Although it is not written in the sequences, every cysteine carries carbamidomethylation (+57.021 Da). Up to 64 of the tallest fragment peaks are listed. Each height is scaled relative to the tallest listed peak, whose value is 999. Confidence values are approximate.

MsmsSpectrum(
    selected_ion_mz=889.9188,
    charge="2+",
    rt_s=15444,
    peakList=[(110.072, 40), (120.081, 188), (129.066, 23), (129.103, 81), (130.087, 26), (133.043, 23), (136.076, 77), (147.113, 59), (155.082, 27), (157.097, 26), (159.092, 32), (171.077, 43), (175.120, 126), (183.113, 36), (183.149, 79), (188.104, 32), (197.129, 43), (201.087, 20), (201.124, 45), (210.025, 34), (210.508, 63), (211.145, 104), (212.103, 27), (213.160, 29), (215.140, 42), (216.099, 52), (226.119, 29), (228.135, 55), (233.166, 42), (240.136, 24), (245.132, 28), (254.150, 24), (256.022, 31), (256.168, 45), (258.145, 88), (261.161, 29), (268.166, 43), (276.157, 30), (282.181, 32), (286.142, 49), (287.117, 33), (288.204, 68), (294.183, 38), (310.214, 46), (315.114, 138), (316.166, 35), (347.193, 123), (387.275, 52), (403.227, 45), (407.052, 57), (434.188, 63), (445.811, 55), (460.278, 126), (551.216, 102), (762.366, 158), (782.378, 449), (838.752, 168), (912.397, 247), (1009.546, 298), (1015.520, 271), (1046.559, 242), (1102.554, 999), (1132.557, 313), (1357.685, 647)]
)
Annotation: 147.113 y1, 276.157 y2, 347.193 y3, 460.278 y4, 1015.520 y8, 1102.554 y9, 782.378 y13^2, 216.099 b2, 129.103 y1-18, 130.087 y1-17, 258.145 y2-18, 188.104 a2, 315.114 internal-PGC, 120.081 imm(F), 133.043 imm(C(cam))
Sequence: NTPGCFSNFFFLAEK (prob. 99%)
Precursor error: +5.4 ppm; Intensity explained: 40%; Backbone bonds with an ion: 7 of 14; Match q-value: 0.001; Species: Toxoplasma gondii; Residues the ladder does not order: N1-T2, P3-F6, N8-F11

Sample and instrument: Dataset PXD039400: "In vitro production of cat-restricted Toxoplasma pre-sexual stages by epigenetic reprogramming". The study's record names Homo sapiens and Toxoplasma gondii RH. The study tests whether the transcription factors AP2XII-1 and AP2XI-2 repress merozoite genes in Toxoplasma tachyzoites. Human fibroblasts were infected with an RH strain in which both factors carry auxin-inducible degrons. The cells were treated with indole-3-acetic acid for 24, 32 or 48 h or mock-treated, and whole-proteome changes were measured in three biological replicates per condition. Recorded for this sample: strain: RH AP2XII-1 mAID / AP2XI-2 mAID; material: infected human foreskin fibroblast cells; genotype: AP2XII-1 and AP2XI-2 conditional double knockdown (auxin-inducible degron); treatment: indole-3-acetic acid (AP2 depletion); time: 48 h; medium: DMEM with 10% fetal bovine serum. For digestion, trypsin was used. Recorded on Q Exactive HF.